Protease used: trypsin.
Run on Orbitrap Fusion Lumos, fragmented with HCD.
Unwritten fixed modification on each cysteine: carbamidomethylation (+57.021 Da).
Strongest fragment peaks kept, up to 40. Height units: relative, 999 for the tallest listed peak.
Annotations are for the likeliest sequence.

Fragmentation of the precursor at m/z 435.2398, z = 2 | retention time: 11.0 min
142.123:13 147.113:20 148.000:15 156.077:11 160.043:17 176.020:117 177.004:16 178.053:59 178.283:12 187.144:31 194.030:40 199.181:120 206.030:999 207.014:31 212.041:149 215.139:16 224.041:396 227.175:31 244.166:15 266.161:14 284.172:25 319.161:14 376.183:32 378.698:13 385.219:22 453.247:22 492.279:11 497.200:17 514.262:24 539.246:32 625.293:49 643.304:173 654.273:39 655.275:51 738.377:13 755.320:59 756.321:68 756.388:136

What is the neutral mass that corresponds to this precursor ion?
Result 868.465 Da; calc: (m/z − 1.00728) × 2.

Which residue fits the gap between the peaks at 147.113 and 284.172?
Here the gap is 137.059, a match for histidine (H) with its residue mass of 137.059.

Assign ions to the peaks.
y1 +K 147.113
y2 +H 284.172
y3 +T 385.219
y4 +E 514.262
y5 +E 643.304
y6 +L 756.388
y6^2+ 378.698
b2 +IL 227.175
y2-18 266.161
y5-18 625.293
y6-18 738.377
a2 199.181
int EETH 497.200

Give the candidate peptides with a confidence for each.
ILEETHK
Conf.: firm
Other candidates: none close
Probably co-isolated: ITDYGGDK (2+), giving b2 215.139, y3 319.161, y4 376.183, y5 539.246, y6 654.273, y7 755.320